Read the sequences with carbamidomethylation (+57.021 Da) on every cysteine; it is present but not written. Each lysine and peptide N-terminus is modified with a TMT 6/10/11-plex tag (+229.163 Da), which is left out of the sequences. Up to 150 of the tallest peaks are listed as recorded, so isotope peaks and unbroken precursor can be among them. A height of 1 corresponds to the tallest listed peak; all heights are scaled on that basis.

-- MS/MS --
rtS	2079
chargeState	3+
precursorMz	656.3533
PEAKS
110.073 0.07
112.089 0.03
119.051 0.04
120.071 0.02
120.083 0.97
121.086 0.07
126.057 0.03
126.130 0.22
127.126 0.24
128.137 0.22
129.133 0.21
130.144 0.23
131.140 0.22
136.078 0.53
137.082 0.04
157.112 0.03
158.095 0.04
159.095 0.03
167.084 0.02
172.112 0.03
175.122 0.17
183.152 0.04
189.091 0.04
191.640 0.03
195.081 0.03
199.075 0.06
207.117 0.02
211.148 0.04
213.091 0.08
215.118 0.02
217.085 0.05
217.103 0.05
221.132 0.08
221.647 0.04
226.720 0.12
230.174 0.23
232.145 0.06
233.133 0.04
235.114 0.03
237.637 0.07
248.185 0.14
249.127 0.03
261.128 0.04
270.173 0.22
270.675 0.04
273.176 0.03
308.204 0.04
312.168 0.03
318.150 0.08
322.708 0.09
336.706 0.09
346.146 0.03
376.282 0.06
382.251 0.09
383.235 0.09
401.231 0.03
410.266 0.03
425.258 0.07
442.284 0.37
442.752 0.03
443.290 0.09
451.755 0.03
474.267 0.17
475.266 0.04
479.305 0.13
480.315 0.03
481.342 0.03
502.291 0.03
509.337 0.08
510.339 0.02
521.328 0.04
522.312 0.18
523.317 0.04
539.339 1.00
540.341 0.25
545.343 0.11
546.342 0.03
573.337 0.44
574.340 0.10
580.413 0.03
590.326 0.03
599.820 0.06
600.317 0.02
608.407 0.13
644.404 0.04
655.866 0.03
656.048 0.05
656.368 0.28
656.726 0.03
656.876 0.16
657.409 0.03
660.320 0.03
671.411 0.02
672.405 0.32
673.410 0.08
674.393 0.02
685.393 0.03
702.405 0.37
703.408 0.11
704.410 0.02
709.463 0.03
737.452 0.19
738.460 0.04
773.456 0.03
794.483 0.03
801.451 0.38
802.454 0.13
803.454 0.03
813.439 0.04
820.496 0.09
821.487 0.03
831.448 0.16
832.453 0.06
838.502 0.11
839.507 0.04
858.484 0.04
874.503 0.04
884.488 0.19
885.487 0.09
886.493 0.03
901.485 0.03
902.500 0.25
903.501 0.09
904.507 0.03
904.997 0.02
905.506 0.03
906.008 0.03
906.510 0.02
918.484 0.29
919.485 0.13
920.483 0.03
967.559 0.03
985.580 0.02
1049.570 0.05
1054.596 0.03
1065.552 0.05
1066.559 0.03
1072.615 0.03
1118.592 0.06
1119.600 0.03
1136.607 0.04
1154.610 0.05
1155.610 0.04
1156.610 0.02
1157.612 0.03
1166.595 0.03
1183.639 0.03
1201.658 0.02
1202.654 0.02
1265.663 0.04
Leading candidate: PM(ox)VVETFSEYPPLGR 0.99
Mods: oxidation on M2
Elemental formula: C87[13C]4H140N19[15N]O26S
Theoretical neutral mass: 1966.0073 Da
Precursor error: +15.6 ppm
Matched intensity: 79%
Bonds covered: 12 of 14
Order not fixed by the main ion series: P1-M2, P12-L13
Interpreted peaks:
| m/z | ion |
|---|---|
| 175.122 | y1 |
| 232.145 | y2 |
| 442.284 | y4 |
| 221.647 | y4++ |
| 539.339 | y5 |
| 270.173 | y5++ |
| 702.405 | y6 |
| 831.448 | y7 |
| 918.484 | y8 |
| 1065.552 | y9 |
| 1166.595 | y10 |
| 474.267 | b2 |
| 573.337 | b3 |
| 672.405 | b4 |
| 801.451 | b5 |
| 902.500 | b6 |
| 1049.570 | b7 |
| 1136.607 | b8 |
| 157.112 | y1-H2O |
| 158.095 | y1-NH3 |
| 215.118 | y2-NH3 |
| 425.258 | y4-NH3 |
| 522.312 | y5-NH3 |
| 813.439 | y7-H2O |
| 410.266 | b2-CH4SO |
| 509.337 | b3-CH4SO |
| 608.407 | b4-CH4SO |
| 737.452 | b5-CH4SO |
| 838.502 | b6-CH4SO |
| 884.488 | b6-H2O |
| 985.580 | b7-CH4SO |
| 1072.615 | b8-CH4SO |
| 1118.592 | b8-H2O |
| 1201.658 | b9-CH4SO |
| 545.343 | a3 |
| 644.404 | a4 |
| 773.456 | a5 |
| 874.503 | a6 |
| 183.152 | int(PL-CO) |
| 189.091 | int(SE-CO) |
| 199.075 | int(SE-H2O) |
| 207.117 | int(FS-CO) |
| 211.148 | int(PL) |
| 217.085 | int(SE) |
| 217.103 | int(FS-H2O) |
| 221.132 | int(TF-CO) |
| 233.133 | int(YP-CO) |
| 235.114 | int(FS) |
| 249.127 | int(TF) |
| 261.128 | int(YP) |
| 308.204 | int(PPL) |
| 112.089 | imm(R-NH3) |
| 120.083 | imm(F) |
| 136.078 | imm(Y) |
| 230.174 | whole tag |
| 126.130 | reporter ion |
| 127.126 | reporter ion |
| 128.137 | reporter ion |
| 129.133 | reporter ion |
| 130.144 | reporter ion |
| 131.140 | reporter ion |
| 121.086 | imm(F) M+1 |
| 137.082 | imm(Y) M+1 |
| 270.675 | y5++ M+1 |
| 443.290 | y4 M+1 |
| 475.266 | b2 M+1 |
| 510.339 | b3-CH4SO M+1 |
| 523.317 | y5-NH3 M+1 |
| 540.341 | y5 M+1 |
| 546.342 | a3 M+1 |
| 574.340 | b3 M+1 |
| 673.410 | b4 M+1 |
| 703.408 | y6 M+1 |
| 704.410 | y6 M+2 |
| 738.460 | b5-CH4SO M+1 |
| 802.454 | b5 M+1 |
| 803.454 | b5 M+2 |
| 832.453 | y7 M+1 |
| 839.507 | b6-CH4SO M+1 |
| 885.487 | b6-H2O M+1 |
| 886.493 | b6-H2O M+2 |
| 903.501 | b6 M+1 |
| 904.507 | b6 M+2 |
| 905.506 | b6 M+3 |
| 919.485 | y8 M+1 |
| 920.483 | y8 M+2 |
| 1066.559 | y9 M+1 |
| 1119.600 | b8-H2O M+1 |
| 1202.654 | b9-CH4SO M+1 |

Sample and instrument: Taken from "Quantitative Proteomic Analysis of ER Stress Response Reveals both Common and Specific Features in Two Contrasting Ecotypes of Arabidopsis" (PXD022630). The sample material stems from Arabidopsis thaliana. Experimental condition: material: whole seedlings. Protease: trypsin. Instrument: Q Exactive (fragmentation by HCD).